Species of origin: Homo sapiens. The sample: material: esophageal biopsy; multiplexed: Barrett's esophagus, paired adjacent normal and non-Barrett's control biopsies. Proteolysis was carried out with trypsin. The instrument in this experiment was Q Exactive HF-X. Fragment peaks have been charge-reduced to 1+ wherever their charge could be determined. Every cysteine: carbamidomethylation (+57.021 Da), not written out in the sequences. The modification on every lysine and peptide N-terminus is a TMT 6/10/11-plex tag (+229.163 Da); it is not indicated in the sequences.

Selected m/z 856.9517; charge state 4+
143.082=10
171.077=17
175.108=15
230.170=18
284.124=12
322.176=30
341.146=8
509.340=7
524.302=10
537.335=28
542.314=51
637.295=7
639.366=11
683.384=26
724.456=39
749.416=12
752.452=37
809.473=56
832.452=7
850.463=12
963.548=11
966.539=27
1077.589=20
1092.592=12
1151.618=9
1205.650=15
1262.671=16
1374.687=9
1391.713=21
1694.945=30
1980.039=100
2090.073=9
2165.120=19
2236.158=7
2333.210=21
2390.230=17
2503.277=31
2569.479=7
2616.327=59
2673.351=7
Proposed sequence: GPTGPIGP(ox)P(ox)GPAGQP(ox)GDKGEGGAP(ox)GLP(ox)GIAGPR (35%)
Observed mass: 3423.778 Da
Fragment annotation:
143.082=10 [internal-GP(ox)-28]
171.077=17 [internal-GP(ox)]
175.108=15 [?]
230.170=18 [cleaved tag]
284.124=12 [internal-GP(ox)P(ox)]
322.176=30 [?]
341.146=8 [internal-GP(ox)P(ox)G]
509.340=7 [?]
524.302=10 [b4-18]
537.335=28 [?]
542.314=51 [b4]
637.295=7 [?]
639.366=11 [b5]
683.384=26 [y7]
724.456=39 [a6]
749.416=12 [?]
752.452=37 [b6]
809.473=56 [b7]
832.452=7 [?]
850.463=12 [?]
963.548=11 [?]
966.539=27 [y10]
1077.589=20 [?]
1092.592=12 [b10]
1151.618=9 [y13]
1205.650=15 [?]
1262.671=16 [?]
1374.687=9 [?]
1391.713=21 [?]
1694.945=30 [y16]
1980.039=100 [y19]
2090.073=9 [y20-18]
2165.120=19 [y21]
2236.158=7 [y22]
2333.210=21 [y23]
2390.230=17 [y24]
2503.277=31 [y25]
2569.479=7 [?]
2616.327=59 [y26]
2673.351=7 [y27]